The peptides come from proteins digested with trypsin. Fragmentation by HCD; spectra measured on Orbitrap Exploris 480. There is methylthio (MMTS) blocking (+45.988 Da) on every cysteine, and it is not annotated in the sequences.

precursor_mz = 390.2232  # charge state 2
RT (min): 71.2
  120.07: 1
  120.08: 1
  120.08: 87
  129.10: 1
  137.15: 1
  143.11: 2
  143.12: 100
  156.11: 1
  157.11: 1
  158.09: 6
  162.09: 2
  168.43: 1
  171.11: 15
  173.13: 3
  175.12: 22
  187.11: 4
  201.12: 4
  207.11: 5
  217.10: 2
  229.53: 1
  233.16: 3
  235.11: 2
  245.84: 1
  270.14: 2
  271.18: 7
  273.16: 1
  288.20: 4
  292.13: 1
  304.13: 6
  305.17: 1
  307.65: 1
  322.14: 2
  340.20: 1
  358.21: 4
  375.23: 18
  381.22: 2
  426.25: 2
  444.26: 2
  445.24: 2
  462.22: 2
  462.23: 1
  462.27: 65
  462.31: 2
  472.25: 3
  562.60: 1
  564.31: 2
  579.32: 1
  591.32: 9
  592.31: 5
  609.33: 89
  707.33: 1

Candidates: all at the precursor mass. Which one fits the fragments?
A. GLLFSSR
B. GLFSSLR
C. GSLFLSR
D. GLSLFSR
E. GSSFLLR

The peptide is GLFSSLR (B).

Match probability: 98%
Ions assigned: 175.12 is y1 +R, 288.20 is y2 +L, 375.23 is y3 +S, 462.27 is y4 +S, 609.33 is y5 +F, 305.17 is y5^2, 171.11 is b2 +GL, 157.11 is y1-H2O, 158.09 is y1-NH3, 271.18 is y2-NH3, 358.21 is y3-NH3, 444.26 is y4-H2O, 445.24 is y4-NH3, 591.32 is y5-H2O, 592.31 is y5-NH3, 143.12 is a2, 381.22 is prec-H2O^2, 173.13 is int(SL-CO), 201.12 is int(SL), 207.11 is int(FS-CO), 217.10 is int(FS-H2O), 235.11 is int(FS), 304.13 is int(FSS-H2O), 322.14 is int(FSS), 120.08 is Imm-F